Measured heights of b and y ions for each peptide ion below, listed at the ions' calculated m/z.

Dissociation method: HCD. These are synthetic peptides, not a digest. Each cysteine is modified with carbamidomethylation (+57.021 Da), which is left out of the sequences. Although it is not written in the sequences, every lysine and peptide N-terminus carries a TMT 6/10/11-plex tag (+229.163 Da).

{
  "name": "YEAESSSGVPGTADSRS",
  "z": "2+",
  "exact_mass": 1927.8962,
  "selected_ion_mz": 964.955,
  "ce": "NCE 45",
  "peak_mz": [349.183, 262.151, 522.276, 393.234, 722.356, 593.313, 790.369, 1040.473, 809.388, 983.452, 896.420, 464.210, 946.459, 1120.523, 1207.555, 535.247, 1033.491, 1139.542, 636.295, 693.316],
  "relInt": [1.000, 0.600, 0.480, 0.330, 0.230, 0.200, 0.120, 0.120, 0.100, 0.080, 0.060, 0.040, 0.030, 0.030, 0.030, 0.020, 0.020, 0.020, 0.010, 0.010],
  "annotation": ["y3", "y2", "b2", "b1", "b4", "b3", "y8", "b8", "b5", "b7", "b6", "y4", "y10", "y12", "y13", "y5", "y11", "b9", "y6", "y7"]
}

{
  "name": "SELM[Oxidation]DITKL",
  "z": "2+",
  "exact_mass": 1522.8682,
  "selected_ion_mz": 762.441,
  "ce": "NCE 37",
  "peak_mz": [446.245, 703.492, 590.407, 559.329, 489.360, 317.202, 818.518, 821.391, 696.894, 934.475, 1035.523, 965.554, 1078.638],
  "relInt": [1.000, 0.761, 0.614, 0.523, 0.489, 0.386, 0.307, 0.250, 0.125, 0.068, 0.045, 0.034, 0.023],
  "annotation": ["b2", "y4", "y3", "b3", "y2", "b1", "y5", "b5", "b8(2+)", "b6", "b7", "y6", "y7"]
}

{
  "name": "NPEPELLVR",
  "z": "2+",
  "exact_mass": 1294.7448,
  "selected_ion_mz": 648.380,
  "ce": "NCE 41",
  "peak_mz": [175.119, 344.213, 726.451, 796.404, 570.308, 952.546, 500.355, 909.488, 274.187, 387.271, 441.266, 1022.572, 855.493, 629.398, 667.361],
  "relInt": [1.000, 0.800, 0.710, 0.560, 0.510, 0.450, 0.330, 0.250, 0.080, 0.070, 0.070, 0.070, 0.040, 0.030, 0.010],
  "annotation": ["y1", "b1", "y6", "b5", "b3", "y8", "y4", "b6", "y2", "y3", "b2", "b7", "y7", "y5", "b4"]
}

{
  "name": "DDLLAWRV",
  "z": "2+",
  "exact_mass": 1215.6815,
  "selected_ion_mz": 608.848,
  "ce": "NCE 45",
  "peak_mz": [460.224, 573.308, 686.392, 757.429, 345.197, 872.499, 274.187, 531.304, 644.388, 550.309, 118.086],
  "relInt": [1.000, 0.750, 0.640, 0.500, 0.210, 0.090, 0.070, 0.050, 0.040, 0.030, 0.010],
  "annotation": ["b2", "b3", "b4", "b5", "b1", "y7", "y2", "y4", "y5", "b7(2+)", "y1"]
}

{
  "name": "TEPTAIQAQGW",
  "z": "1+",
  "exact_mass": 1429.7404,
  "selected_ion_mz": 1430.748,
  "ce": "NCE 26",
  "peak_mz": [842.482, 1169.636, 970.541, 1041.578, 729.398, 1226.658, 460.260, 971.495, 658.361, 331.218, 1100.537, 589.273, 557.313, 702.357, 390.177],
  "relInt": [1.000, 0.940, 0.890, 0.750, 0.550, 0.420, 0.380, 0.350, 0.160, 0.060, 0.060, 0.050, 0.020, 0.020, 0.010],
  "annotation": ["b6", "b9", "b7", "b8", "b5", "b10", "b2", "y9", "b4", "b1", "y10", "y5", "b3", "y6", "y3"]
}

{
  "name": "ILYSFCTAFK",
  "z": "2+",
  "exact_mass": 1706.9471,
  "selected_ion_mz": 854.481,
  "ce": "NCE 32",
  "peak_mz": [343.254, 456.338, 1365.707, 1089.560, 1252.623, 619.402, 376.276, 523.344, 855.460, 706.434, 594.381, 1002.528, 695.429, 1185.618, 853.502, 1013.533, 1332.686, 1114.580],
  "relInt": [1.000, 0.840, 0.640, 0.560, 0.520, 0.510, 0.490, 0.400, 0.340, 0.330, 0.280, 0.270, 0.250, 0.200, 0.160, 0.140, 0.140, 0.130],
  "annotation": ["b1", "b2", "y9", "y7", "y8", "b3", "y1", "y2", "y5", "b4", "y3", "y6", "y4", "b8", "b5", "b6", "b9", "b7"]
}

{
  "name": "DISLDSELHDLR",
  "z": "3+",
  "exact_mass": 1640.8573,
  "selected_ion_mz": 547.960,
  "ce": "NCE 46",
  "peak_mz": [288.203, 545.313, 345.197, 175.119, 458.281, 773.424, 270.648, 403.230, 540.289, 658.397, 653.373, 860.456, 869.448, 989.499, 782.416, 984.474, 327.190, 435.227],
  "relInt": [1.000, 0.590, 0.550, 0.540, 0.380, 0.360, 0.220, 0.180, 0.170, 0.130, 0.100, 0.080, 0.050, 0.040, 0.030, 0.030, 0.010, 0.010],
  "annotation": ["y2", "b3", "b1", "y1", "b2", "b5", "y4(2+)", "y3", "y4", "b4", "y5", "b6", "y7", "b7", "y6", "y8", "y5(2+)", "y7(2+)"]
}

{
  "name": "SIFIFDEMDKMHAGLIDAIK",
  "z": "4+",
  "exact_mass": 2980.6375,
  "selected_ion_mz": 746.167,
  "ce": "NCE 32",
  "peak_mz": [694.358, 732.053, 376.276, 560.397, 808.090, 788.508, 651.672, 908.475, 489.360, 958.613, 690.439, 769.748, 842.955, 831.769, 577.355, 952.534, 1029.651, 901.592, 430.286, 583.858, 977.004, 837.507, 1041.034, 764.743, 1081.577, 828.008, 869.464, 885.521, 1012.523, 1327.644, 1073.076, 394.758],
  "relInt": [1.000, 0.900, 0.730, 0.660, 0.580, 0.570, 0.460, 0.460, 0.390, 0.280, 0.260, 0.240, 0.240, 0.190, 0.180, 0.170, 0.140, 0.100, 0.080, 0.080, 0.080, 0.060, 0.060, 0.050, 0.050, 0.040, 0.040, 0.040, 0.040, 0.040, 0.030, 0.020],
  "annotation": ["b14(3+)", "b15(3+)", "y1", "y3", "b17(3+)", "y5", "b12(3+)", "b11(2+)", "y2", "y7", "b4", "b16(3+)", "b10(2+)", "b18(3+)", "b3", "b6", "y8", "y6", "b2", "y9(2+)", "b12(2+)", "b5", "b14(2+)", "y16(3+)", "b7", "y11(2+)", "b19(3+)", "y12(2+)", "b13(2+)", "b9", "y15(2+)", "y5(2+)"]
}

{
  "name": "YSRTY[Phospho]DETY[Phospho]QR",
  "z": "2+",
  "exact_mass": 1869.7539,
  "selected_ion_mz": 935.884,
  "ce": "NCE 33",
  "peak_mz": [1095.471, 175.119, 776.297, 647.255, 393.234, 303.178, 848.828, 636.367, 546.207, 739.771, 1224.514, 891.324, 980.444, 1235.402, 480.266, 548.239, 1696.649, 1325.561, 737.414, 1568.591, 784.799, 1134.354, 1478.535, 612.760],
  "relInt": [1.000, 0.800, 0.760, 0.410, 0.340, 0.250, 0.250, 0.220, 0.190, 0.180, 0.160, 0.120, 0.090, 0.090, 0.080, 0.080, 0.070, 0.060, 0.050, 0.050, 0.040, 0.040, 0.040, 0.030],
  "annotation": ["b6", "y1", "y5", "y4", "b1", "y2", "b10(2+)", "b3", "y3", "y10(2+)", "b7", "y6", "b5", "y8", "b2", "b6(2+)", "b10", "b8", "b4", "b9", "b9(2+)", "y7", "y10", "b7(2+)"]
}

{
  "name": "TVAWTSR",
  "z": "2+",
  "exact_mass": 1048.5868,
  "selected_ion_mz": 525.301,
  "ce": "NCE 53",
  "peak_mz": [430.286, 331.218, 175.119, 501.323, 262.151, 363.199, 549.278, 620.315, 687.403, 719.383, 875.482],
  "relInt": [1.000, 0.920, 0.880, 0.880, 0.230, 0.110, 0.080, 0.080, 0.060, 0.020, 0.020],
  "annotation": ["b2", "b1", "y1", "b3", "y2", "y3", "y4", "y5", "b4", "y6", "b6"]
}

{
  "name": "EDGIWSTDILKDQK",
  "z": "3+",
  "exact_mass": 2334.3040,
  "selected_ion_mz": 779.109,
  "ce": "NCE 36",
  "peak_mz": [601.897, 504.334, 474.240, 1133.531, 916.496, 644.345, 376.276, 931.543, 619.361, 846.490, 359.213, 531.261, 830.425, 858.982, 488.813, 545.355, 753.451, 976.619, 989.057, 1246.615, 1359.699, 709.935, 980.525, 1505.894],
  "relInt": [1.000, 0.909, 0.818, 0.818, 0.636, 0.545, 0.455, 0.455, 0.364, 0.364, 0.273, 0.273, 0.273, 0.273, 0.182, 0.182, 0.182, 0.182, 0.182, 0.182, 0.182, 0.091, 0.091, 0.091],
  "annotation": ["y6(2+)", "y2", "b2", "b8", "b12(2+)", "b4", "y1", "y12(2+)", "y3", "y10(2+)", "b1", "b3", "b5", "b11(2+)", "y4(2+)", "y5(2+)", "y9(2+)", "y4", "y13(2+)", "b9", "b10", "y8(2+)", "b13(2+)", "y9"]
}

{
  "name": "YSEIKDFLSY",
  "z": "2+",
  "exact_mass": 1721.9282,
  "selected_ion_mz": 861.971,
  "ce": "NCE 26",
  "peak_mz": [597.842, 727.918, 771.434, 671.376, 393.234, 540.329, 609.308, 1330.709, 1001.551, 722.392, 480.266, 1243.677, 269.113, 1194.677],
  "relInt": [1.000, 0.960, 0.600, 0.350, 0.120, 0.110, 0.100, 0.100, 0.060, 0.050, 0.030, 0.030, 0.020, 0.020],
  "annotation": ["b6(2+)", "b8(2+)", "b9(2+)", "b7(2+)", "b1", "b5(2+)", "b3", "y9", "y6", "b4", "b2", "y8", "y2", "b6"]
}

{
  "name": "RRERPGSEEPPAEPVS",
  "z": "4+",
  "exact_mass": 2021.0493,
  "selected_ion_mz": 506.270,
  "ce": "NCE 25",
  "peak_mz": [574.302, 531.288, 302.171, 606.653, 475.258, 106.050, 442.907, 639.676, 507.609, 663.857, 796.429, 860.950],
  "relInt": [1.000, 0.120, 0.060, 0.060, 0.050, 0.020, 0.020, 0.020, 0.010, 0.010, 0.010, 0.010],
  "annotation": ["b13(3+)", "b12(3+)", "y3", "b14(3+)", "b10(3+)", "y1", "b9(3+)", "b15(3+)", "b11(3+)", "b9(2+)", "b12(2+)", "b13(2+)"]
}